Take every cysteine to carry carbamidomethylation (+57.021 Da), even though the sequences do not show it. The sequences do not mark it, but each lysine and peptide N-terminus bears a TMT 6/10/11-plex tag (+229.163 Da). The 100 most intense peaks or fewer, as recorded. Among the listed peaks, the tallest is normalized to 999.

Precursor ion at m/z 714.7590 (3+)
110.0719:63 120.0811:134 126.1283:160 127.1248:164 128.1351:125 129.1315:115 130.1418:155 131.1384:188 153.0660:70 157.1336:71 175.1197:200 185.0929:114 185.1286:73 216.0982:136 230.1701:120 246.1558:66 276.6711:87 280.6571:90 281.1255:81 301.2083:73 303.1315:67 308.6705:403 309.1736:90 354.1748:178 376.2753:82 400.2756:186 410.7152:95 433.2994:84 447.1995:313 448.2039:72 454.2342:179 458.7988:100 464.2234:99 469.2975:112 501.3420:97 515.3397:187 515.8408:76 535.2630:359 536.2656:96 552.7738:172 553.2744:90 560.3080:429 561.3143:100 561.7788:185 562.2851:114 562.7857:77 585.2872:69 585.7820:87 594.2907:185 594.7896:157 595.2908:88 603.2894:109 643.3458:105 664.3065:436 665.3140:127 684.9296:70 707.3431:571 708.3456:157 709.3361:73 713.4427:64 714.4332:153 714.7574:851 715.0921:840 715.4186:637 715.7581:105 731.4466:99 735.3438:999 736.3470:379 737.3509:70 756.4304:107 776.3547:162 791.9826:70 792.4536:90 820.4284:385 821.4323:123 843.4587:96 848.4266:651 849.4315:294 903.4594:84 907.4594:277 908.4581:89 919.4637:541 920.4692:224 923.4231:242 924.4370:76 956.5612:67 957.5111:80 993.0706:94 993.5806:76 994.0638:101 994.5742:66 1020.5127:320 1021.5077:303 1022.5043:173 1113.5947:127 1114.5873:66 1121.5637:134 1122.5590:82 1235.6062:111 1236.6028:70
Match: LKESLPIEVDQLSGR
Est. probability: 90%
Close rivals: -
Modified residues: only the fixed ones; Molecular formula: C89[13C]8H166N22[15N]2O29; Error: +4.2 ppm; Matched intensity: 23%; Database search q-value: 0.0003; Protein match: Oxidation resistance protein 1 (Oxr1, Q4V8B0); Residues: 275-289; Organism: Rattus norvegicus; Precursor neutral mass: 2141.255 Da; Residues the ladder does not order: L1-S4, P6-I7, V9-D10, Q11-G14
Assigned peaks:
ion	m/z
reporter	126.1283
reporter	127.1248
reporter	128.1351
reporter	129.1315
reporter	130.1418
reporter	131.1384
y1	175.1197
intact tag	230.1701
y5^2	280.6571
b4^2	458.7988
b5^2	515.3397
b5^2 iso1	515.8408
y5	560.3080
y5 iso1	561.3143
b8^2	684.9296
precursor^3	714.7574
precursor^3 iso1	715.0921
b10^2	791.9826
y8	903.4594
y10	1113.5947

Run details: Biological source: Rattus norvegicus. Conditions of this sample: material: adenohypophysis; multiplexed conditions: negative control and GnRH (gonadorelin) treated. Protease: trypsin. Instrument: Q Exactive HF (fragmentation by HCD).